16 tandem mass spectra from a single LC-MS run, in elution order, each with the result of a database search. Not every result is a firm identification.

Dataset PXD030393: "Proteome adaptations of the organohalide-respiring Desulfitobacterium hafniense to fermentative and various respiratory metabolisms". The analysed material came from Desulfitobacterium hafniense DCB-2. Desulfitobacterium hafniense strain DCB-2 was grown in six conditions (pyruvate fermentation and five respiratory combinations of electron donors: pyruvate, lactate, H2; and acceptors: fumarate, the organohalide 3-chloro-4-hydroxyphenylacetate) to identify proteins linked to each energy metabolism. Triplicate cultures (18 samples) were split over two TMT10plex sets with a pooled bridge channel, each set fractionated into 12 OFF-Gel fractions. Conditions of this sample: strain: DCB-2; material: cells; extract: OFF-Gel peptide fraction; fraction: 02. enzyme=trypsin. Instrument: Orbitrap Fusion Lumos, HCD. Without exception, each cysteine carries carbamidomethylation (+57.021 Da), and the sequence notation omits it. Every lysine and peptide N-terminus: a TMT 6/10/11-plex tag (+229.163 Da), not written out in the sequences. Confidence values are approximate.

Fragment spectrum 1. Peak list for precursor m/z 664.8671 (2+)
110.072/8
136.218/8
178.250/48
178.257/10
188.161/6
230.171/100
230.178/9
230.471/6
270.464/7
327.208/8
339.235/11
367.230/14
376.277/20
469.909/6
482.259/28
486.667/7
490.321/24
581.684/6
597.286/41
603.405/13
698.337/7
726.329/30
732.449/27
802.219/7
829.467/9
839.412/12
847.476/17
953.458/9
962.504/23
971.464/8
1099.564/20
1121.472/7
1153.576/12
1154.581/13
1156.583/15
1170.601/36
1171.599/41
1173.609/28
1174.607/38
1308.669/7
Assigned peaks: 376.28 (y1), 490.32 (y2), 603.41 (y3), 732.45 (y4), 847.48 (y5), 962.50 (y6), 367.23 (b1), 482.26 (b2), 597.29 (b3), 726.33 (b4), 839.41 (b5), 953.46 (b6), 829.47 (y5-H2O), 339.24 (a1), 698.34 (a4), 110.07 (immonium H), 230.17 (whole tag)
Assignment: HDDEINK
Match probability: 0.99
Lower-ranked matches: none
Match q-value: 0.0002 | Protein: Uncharacterized protein (Dhaf_2713, B8FWC7) | Location: 60-66 | Species: Desulfitobacterium hafniense

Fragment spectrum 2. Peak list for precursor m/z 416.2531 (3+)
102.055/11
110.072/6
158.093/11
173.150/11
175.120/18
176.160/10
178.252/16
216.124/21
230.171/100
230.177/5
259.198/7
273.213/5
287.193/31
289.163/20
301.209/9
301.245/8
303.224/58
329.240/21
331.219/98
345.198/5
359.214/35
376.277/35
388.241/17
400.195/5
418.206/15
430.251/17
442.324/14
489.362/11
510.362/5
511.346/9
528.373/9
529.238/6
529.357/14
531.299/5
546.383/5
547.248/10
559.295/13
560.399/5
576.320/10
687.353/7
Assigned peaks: 376.28 (y1), 489.36 (y2), 560.40 (y3), 301.21 (b1), 430.25 (b2), 559.30 (b3), 687.35 (b4), 273.21 (a1), 531.30 (a3), 102.06 (immonium E), 230.17 (whole tag)
Assignment: AEEQAIK
Match probability: 0.90
Lower-ranked matches: none
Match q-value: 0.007 | Protein: RNA binding S1 domain protein (Dhaf_1388, B8G2C6) | Location: 288-294 | Species: Desulfitobacterium hafniense

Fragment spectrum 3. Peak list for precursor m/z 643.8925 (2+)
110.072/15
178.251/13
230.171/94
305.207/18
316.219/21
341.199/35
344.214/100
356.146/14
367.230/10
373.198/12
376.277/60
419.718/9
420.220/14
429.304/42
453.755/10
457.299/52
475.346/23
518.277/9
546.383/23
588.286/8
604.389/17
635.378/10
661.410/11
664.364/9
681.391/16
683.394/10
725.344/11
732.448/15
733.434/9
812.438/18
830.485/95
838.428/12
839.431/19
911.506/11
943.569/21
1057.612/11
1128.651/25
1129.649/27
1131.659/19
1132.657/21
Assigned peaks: 376.28 (y1), 475.35 (y2), 604.39 (y3), 733.43 (y4), 830.49 (y5), 943.57 (y6), 344.21 (b1), 457.30 (b2), 683.39 (b4), 812.44 (b5), 911.51 (b6), 316.22 (a1), 429.30 (a2), 635.38 (precursor-NH3²⁺), 356.15 (int(PEE)), 230.17 (whole tag)
Assignment: NLPEEVK
Match probability: 0.99
Lower-ranked matches: none
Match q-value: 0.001 | Protein: Stage 0 sporulation protein A homolog (Dhaf_4779, B8FZ22) | Location: 288-294 | Species: Desulfitobacterium hafniense

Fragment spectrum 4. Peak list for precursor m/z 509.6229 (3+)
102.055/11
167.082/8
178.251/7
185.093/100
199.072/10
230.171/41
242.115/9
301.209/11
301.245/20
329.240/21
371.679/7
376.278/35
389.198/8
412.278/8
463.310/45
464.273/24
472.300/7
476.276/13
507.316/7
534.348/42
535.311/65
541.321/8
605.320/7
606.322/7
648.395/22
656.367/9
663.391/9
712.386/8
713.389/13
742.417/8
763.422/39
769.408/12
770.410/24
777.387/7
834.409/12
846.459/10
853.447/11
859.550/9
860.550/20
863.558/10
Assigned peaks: 376.28 (y1), 463.31 (y2), 534.35 (y3), 663.39 (y4), 301.21 (b1), 464.27 (b2), 535.31 (b3), 648.40 (b4), 763.42 (b5), 605.32 (y9-NH3²⁺), 846.46 (b6-H2O), 507.32 (a3), 102.06 (immonium E), 230.17 (whole tag)
Assignment: AYAIDTEASK
Match probability: 0.99
Lower-ranked matches: none
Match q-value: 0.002 | Protein: AAA ATPase central domain protein (Dhaf_3309, B8G2H7) | Location: 223-232 | Species: Desulfitobacterium hafniense

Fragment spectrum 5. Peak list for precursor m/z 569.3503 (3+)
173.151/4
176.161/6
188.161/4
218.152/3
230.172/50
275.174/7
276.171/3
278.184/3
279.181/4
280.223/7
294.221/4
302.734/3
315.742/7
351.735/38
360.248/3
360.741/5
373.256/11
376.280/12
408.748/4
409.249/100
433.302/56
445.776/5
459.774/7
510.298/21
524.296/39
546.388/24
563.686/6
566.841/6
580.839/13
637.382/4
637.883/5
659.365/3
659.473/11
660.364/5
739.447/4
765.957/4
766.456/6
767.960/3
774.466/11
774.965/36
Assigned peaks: 376.28 (y1), 433.30 (y2), 546.39 (y3), 659.47 (y4), 294.22 (b1²⁺), 351.74 (b2²⁺), 409.25 (b3²⁺), 459.77 (b4²⁺), 524.30 (b5²⁺), 580.84 (b6²⁺), 637.38 (b7²⁺), 230.17 (whole tag), 637.88 (b7²⁺ iso1)
Assignment: KDDTELLGK
Match probability: 0.99
Lower-ranked matches: none
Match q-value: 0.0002 | Protein: Extracellular solute-binding protein family 3 (Dhaf_4550, B8FWQ3) | Location: 238-246 | Species: Desulfitobacterium hafniense

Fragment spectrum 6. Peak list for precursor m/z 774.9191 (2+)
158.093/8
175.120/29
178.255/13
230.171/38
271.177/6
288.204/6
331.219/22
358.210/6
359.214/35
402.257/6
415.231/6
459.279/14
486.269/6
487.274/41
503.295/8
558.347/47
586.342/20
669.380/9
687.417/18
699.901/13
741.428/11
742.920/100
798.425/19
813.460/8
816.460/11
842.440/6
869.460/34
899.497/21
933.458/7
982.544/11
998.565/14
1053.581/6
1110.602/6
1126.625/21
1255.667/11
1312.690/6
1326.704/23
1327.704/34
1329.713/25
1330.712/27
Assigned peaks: 175.12 (y1), 288.20 (y2), 503.30 (y5), 687.42 (y7), 816.46 (y8), 359.21 (b1), 487.27 (b2), 586.34 (b3), 933.46 (b6), 158.09 (y1-NH3), 271.18 (y2-NH3), 358.21 (y3-NH3), 415.23 (y4-NH3), 486.27 (y5-NH3), 899.50 (y9-CH4SO), 998.57 (y10-CH4SO), 1126.63 (y11-CH4SO), 669.38 (b4-CH4SO), 798.43 (b5-CH4SO), 869.46 (b6-CH4SO), 982.54 (b7-CH4SO), 1053.58 (b8-CH4SO), 1110.60 (b9-CH4SO), 331.22 (a1), 459.28 (a2), 558.35 (a3), 742.92 (precursor-CH4SO²⁺), 230.17 (whole tag)
Assignment: EQVM(+15.99)EAIAGSLR
Match probability: 0.99
Lower-ranked matches: none
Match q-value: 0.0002 | Protein: Cobalamin (Vitamin B12) biosynthesis CbiG protein (Dhaf_1299, B8G237) | Location: 266-277 | Species: Desulfitobacterium hafniense

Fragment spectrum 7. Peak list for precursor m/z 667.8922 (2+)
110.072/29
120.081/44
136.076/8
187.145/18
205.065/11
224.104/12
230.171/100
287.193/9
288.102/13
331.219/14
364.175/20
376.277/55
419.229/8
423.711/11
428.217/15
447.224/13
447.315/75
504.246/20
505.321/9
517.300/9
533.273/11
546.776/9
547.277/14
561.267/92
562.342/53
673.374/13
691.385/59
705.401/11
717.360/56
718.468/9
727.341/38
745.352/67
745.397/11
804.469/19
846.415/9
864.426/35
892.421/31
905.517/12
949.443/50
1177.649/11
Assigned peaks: 376.28 (y1), 505.32 (y2), 705.40 (y4), 331.22 (b1), 517.30 (b2), 230.17 (whole tag)
Assignment: TWLAEEK
Match probability: 0.90
Lower-ranked matches: none
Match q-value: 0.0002 | Protein: Flagellar M-ring protein (Dhaf_4150, B8FTR6) | Location: 531-537 | Species: Desulfitobacterium hafniense

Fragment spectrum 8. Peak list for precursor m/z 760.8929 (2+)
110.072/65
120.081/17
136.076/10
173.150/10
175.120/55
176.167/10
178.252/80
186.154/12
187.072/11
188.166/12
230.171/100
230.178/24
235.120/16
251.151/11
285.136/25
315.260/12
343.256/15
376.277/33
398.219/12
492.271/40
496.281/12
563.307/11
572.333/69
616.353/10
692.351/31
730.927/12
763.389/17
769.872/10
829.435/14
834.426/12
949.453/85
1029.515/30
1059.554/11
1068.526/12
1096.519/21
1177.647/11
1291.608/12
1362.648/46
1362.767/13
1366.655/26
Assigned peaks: 175.12 (y1), 572.33 (y4), 829.44 (y7), 1029.52 (y9), 492.27 (b2), 563.31 (b3), 692.35 (b4), 763.39 (b5), 834.43 (b6), 949.45 (b7), 1096.52 (b8), 1068.53 (a8), 187.07 (int(DA)), 251.15 (int(HI)), 285.14 (int(FH)), 398.22 (int(FHI)), 110.07 (immonium H), 120.08 (immonium F), 230.17 (whole tag)
Assignment: FDAEAADFHIR
Match probability: 0.99
Lower-ranked matches: none
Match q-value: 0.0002 | Protein: YlqD protein (Dhaf_0734, B8FW12) | Location: 70-80 | Species: Desulfitobacterium hafniense

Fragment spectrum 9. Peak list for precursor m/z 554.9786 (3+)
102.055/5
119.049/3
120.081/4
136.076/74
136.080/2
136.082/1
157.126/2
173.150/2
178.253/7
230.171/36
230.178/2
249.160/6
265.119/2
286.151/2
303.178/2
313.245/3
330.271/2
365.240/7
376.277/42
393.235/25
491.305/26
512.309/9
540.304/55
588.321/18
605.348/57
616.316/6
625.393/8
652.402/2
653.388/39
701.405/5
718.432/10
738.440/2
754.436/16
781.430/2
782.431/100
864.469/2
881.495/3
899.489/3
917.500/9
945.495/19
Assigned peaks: 376.28 (y1), 491.31 (y2), 605.35 (y3), 303.18 (y3²⁺), 718.43 (y4), 881.50 (y5), 393.24 (b1), 540.30 (b2), 653.39 (b3), 782.43 (b4), 945.50 (b5), 588.32 (y3-NH3), 701.41 (y4-NH3), 864.47 (y5-NH3), 365.24 (a1), 512.31 (a2), 625.39 (a3), 754.44 (a4), 917.50 (a5), 102.06 (immonium E), 120.08 (immonium F), 136.08 (immonium Y), 230.17 (whole tag)
Assignment: YFIEYLNDK
Match probability: 0.99
Lower-ranked matches: none
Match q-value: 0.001 | Protein: Metal-dependent carboxypeptidase (Dhaf_2889, B8FXJ3) | Location: 487-495 | Species: Desulfitobacterium hafniense

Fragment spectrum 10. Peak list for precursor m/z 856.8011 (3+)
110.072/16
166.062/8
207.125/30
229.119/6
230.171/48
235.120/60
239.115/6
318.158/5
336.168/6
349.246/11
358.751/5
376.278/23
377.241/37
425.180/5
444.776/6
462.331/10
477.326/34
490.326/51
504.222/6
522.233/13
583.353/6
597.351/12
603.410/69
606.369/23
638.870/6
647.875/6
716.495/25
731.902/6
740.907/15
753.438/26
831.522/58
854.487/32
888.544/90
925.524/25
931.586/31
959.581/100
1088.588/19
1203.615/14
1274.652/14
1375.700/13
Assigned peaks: 376.28 (y1), 477.33 (y2), 606.37 (y3), 753.44 (y4), 854.49 (y5), 925.52 (y6), 1088.59 (y7), 1203.62 (y8), 1274.65 (y9), 1375.70 (y10), 377.24 (b1), 490.33 (b2), 603.41 (b3), 716.50 (b4), 831.52 (b5), 888.54 (b6), 959.58 (b7), 597.35 (b9²⁺), 647.88 (b10²⁺), 740.91 (b12²⁺), 638.87 (b10-H2O²⁺), 731.90 (b12-H2O²⁺), 349.25 (a1), 462.33 (a2), 931.59 (a7), 207.13 (int(PH-CO)), 229.12 (int(LD)), 235.12 (int(PH)), 239.12 (int(HT)), 318.16 (int(PHT-H2O)), 336.17 (int(PHT)), 425.18 (int(HTAD)), 522.23 (int(PHTAD)), 110.07 (immonium H), 230.17 (whole tag)
Assignment: FILLDGAPHTADYATFETK
Match probability: 0.99
Lower-ranked matches: none
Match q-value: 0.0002 | Protein: Basic membrane lipoprotein (Dhaf_2259, B8FSS9) | Location: 130-148 | Species: Desulfitobacterium hafniense

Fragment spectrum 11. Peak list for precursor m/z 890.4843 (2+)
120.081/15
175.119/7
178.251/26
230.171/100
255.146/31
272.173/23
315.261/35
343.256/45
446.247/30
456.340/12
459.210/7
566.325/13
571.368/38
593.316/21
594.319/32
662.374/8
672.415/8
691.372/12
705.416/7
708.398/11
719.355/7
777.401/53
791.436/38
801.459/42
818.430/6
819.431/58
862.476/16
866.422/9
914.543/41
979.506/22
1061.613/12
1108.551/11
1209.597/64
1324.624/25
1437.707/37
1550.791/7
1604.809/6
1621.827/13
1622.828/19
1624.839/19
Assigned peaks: 175.12 (y1), 272.17 (y2), 719.36 (y6), 866.42 (y7), 979.51 (y8), 1108.55 (y9), 1209.60 (y10), 1324.62 (y11), 1437.71 (y12), 343.26 (b1), 456.34 (b2), 571.37 (b3), 672.42 (b4), 801.46 (b5), 914.54 (b6), 1061.61 (b7), 255.15 (y2-NH3), 315.26 (a1), 459.21 (int(IDTE)), 120.08 (immonium F), 230.17 (whole tag)
Assignment: IIDTELFSCSLPR
Match probability: 0.99
Lower-ranked matches: none
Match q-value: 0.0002 | Protein: Uncharacterized protein (Dhaf_0589, B8FV09) | Location: 328-340 | Species: Desulfitobacterium hafniense

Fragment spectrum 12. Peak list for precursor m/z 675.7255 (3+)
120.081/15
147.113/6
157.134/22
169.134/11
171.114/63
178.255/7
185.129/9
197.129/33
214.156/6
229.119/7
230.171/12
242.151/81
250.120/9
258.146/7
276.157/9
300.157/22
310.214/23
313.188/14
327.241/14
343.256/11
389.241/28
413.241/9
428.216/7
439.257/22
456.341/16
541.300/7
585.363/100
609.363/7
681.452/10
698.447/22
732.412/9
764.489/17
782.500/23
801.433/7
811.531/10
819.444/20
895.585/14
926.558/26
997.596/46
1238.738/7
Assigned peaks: 343.26 (b1), 230.17 (whole tag)
Assignment: LNNGLLILVSPTEGEAR
Match probability: 0.60
Lower-ranked matches: LFKEGFGTGHGFLR at M+1 (prob. 0.05)

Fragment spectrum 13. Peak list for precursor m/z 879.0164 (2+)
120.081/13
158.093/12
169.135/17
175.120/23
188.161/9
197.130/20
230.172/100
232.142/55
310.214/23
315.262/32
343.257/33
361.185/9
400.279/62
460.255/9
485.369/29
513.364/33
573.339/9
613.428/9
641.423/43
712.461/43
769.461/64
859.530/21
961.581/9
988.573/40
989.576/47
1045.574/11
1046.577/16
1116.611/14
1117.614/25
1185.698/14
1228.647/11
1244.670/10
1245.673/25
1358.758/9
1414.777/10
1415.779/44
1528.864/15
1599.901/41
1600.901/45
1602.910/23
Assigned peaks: 175.12 (y1), 232.14 (y2), 361.19 (y3), 460.26 (y4), 573.34 (y5), 769.46 (y7), 1045.57 (y9), 1116.61 (y10), 1244.67 (y11), 1414.78 (y13), 343.26 (b1), 400.28 (b2), 513.36 (b3), 641.42 (b4), 712.46 (b5), 859.53 (b6), 988.57 (b7), 158.09 (y1-NH3), 315.26 (a1), 485.37 (a3), 613.43 (a4), 169.14 (int(PV-CO)), 197.13 (int(PV)), 310.21 (int(PVL)), 120.08 (immonium F), 230.17 (whole tag), 989.58 (b7 iso1)
Assignment: LGIQAFEPVLVEGR
Match probability: 0.99
Lower-ranked matches: none
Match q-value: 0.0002 | Protein: DNA-directed RNA polymerase subunit beta' (rpoC, Q250N9) | Location: 427-440 | Species: Desulfitobacterium hafniense

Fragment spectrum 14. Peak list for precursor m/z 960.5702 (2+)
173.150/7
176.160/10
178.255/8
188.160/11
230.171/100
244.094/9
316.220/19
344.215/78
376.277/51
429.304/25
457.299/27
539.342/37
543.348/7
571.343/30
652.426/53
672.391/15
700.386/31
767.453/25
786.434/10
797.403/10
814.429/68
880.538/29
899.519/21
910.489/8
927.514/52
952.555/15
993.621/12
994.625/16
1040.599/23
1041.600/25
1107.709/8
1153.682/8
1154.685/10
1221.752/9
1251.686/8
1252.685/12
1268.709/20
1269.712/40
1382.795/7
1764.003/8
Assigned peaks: 376.28 (y1), 539.34 (y2), 652.43 (y3), 767.45 (y4), 880.54 (y5), 993.62 (y6), 344.22 (b1), 457.30 (b2), 571.34 (b3), 700.39 (b4), 814.43 (b5), 927.51 (b6), 1040.60 (b7), 1153.68 (b8), 1268.71 (b9), 797.40 (b5-NH3), 910.49 (b6-NH3), 1251.69 (b9-NH3), 316.22 (a1), 429.30 (a2), 543.35 (a3), 672.39 (a4), 786.43 (a5), 899.52 (a6), 244.09 (int(NE)), 230.17 (whole tag), 1041.60 (b7 iso1), 1154.69 (b8 iso1), 1252.69 (b9-NH3 iso1)
Assignment: NLNENLILDLYK
Match probability: 0.99
Lower-ranked matches: none
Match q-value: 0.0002 | Protein: TyrR-like helix-turn-helix domain-containing protein (Dhaf_2714, B8FWC8) | Location: 7-18 | Species: Desulfitobacterium hafniense

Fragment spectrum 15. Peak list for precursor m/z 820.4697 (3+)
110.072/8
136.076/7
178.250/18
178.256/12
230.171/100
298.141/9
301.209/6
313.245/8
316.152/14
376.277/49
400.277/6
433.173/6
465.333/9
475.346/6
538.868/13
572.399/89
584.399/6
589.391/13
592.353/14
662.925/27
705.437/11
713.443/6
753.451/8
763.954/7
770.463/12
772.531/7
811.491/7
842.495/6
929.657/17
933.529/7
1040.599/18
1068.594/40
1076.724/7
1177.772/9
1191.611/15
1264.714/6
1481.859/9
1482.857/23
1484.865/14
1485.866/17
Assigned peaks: 376.28 (y1), 592.35 (y3), 705.44 (y4), 842.50 (y5), 301.21 (b1), 400.28 (b2), 584.40 (b4), 713.44 (b5), 770.46 (b6), 933.53 (b7), 1191.61 (b9), 110.07 (immonium H), 136.08 (immonium Y), 230.17 (whole tag)
Assignment: AVLAEGYEEIISIHLSEK
Match probability: 0.99
Lower-ranked matches: none
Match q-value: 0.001 | Protein: DegV family protein (Dhaf_2801, B8FXA6) | Location: 75-92 | Species: Desulfitobacterium hafniense

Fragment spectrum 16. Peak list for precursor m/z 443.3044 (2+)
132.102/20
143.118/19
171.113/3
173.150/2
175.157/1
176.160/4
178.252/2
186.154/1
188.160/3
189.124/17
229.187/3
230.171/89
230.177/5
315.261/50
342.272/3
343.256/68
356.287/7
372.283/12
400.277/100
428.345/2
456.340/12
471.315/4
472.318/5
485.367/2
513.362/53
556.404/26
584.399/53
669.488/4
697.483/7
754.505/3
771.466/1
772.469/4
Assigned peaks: 132.10 (y1), 189.12 (y2), 343.26 (b1), 456.34 (b2), 513.36 (b3), 584.40 (b4), 697.48 (b5), 754.51 (b6), 171.11 (y2-H2O), 315.26 (a1), 428.35 (a2), 485.37 (a3), 556.40 (a4), 669.49 (a5), 230.17 (whole tag)
Assignment: LLGALGL
Match probability: 0.99
Lower-ranked matches: none
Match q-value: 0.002 | Protein: CheC, inhibitor of MCP methylation (Dhaf_4130, B8FTP7) | Location: 192-198 | Species: Desulfitobacterium hafniense